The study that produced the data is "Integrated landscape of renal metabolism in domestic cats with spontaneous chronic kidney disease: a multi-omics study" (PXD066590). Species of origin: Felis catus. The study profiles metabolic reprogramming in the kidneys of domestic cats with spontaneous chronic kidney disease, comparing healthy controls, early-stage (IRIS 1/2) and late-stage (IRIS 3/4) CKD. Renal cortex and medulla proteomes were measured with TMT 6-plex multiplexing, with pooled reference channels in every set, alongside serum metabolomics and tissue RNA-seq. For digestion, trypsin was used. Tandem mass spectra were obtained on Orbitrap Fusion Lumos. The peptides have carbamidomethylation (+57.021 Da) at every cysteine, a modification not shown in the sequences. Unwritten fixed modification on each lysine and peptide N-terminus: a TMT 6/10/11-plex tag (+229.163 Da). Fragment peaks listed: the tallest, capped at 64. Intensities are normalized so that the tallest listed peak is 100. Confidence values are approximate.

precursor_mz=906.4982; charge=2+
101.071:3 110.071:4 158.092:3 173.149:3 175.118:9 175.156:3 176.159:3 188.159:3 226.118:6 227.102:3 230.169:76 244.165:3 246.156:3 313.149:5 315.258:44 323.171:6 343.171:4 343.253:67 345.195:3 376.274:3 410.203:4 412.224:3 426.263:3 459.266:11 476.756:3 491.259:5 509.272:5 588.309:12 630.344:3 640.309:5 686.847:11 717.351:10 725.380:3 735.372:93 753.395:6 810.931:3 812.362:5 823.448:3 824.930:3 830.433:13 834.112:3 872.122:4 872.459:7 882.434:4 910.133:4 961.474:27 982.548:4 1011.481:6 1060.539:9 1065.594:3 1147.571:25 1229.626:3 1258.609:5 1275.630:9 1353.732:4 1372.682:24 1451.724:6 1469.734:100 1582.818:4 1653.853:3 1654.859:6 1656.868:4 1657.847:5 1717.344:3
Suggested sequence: LPPQSVMIEEVNAR
ID confidence: confident, 99%
Modified residues: only the fixed ones
Molecular formula: C76[13C]4H135N20[15N]O24S
Calculated mass: 1810.9814 Da
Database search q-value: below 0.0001
Species: Felis catus
Residues the ladder does not order: V11-N12
Interpreted peaks: 175.118 [y1], 246.156 [y2], 459.266 [y4], 588.309 [y5], 717.351 [y6], 830.433 [y7], 961.474 [y8], 1060.539 [y9], 1147.571 [y10], 1275.630 [y11], 1372.682 [y12], 686.847 [y12 2+], 1469.734 [y13], 735.372 [y13 2+], 343.253 [b1], 982.548 [b7], 1353.732 [b10], 158.092 [y1-NH3], 343.171 [y3-NH3], 1258.609 [y11-NH3], 1451.724 [y13-H2O], 315.258 [a1], 226.118 [internal-PQ], 313.149 [internal-PQS], 323.171 [internal-PPQ], 410.203 [internal-PPQS], 509.272 [internal-PPQSV], 640.309 [internal-PPQSVM], 101.071 [imm Q], 230.169 [tag ion]